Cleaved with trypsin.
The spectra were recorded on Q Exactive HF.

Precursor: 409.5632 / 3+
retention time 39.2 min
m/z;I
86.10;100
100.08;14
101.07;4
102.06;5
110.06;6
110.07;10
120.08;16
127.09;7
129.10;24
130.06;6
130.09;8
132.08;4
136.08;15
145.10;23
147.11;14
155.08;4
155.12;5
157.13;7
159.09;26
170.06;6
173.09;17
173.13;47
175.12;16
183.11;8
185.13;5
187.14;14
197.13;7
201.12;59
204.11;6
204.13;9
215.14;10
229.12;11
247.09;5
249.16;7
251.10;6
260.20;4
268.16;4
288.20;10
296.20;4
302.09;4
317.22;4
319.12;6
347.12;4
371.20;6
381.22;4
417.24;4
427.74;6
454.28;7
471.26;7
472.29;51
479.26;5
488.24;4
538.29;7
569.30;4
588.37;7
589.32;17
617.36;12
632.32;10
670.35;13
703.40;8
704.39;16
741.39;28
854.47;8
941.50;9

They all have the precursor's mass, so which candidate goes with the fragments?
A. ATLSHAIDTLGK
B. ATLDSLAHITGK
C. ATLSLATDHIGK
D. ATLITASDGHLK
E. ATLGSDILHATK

ATLSLATDHIGK, option C. How many b and y ions does each candidate match? 8 for A, 6 for B, 13 for C, 7 for D and 4 for E.

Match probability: 99%
Peaks accounted for:
m/z 86.10: immonium L/I
m/z 110.07: immonium H
m/z 129.10: y1-H2O+
m/z 130.09: y1-NH3+
m/z 145.10: a2+
m/z 147.11: y1+
m/z 155.08: b2-H2O+
m/z 173.09: b2+
m/z 204.13: y2+
m/z 268.16: b3-H2O+
m/z 317.22: y3+
m/z 371.20: y7++
m/z 427.74: y8++
m/z 454.28: y4+
m/z 471.26: y9++
m/z 569.30: y5+
m/z 670.35: y6+
m/z 741.39: y7+
m/z 854.47: y8+
m/z 941.50: y9+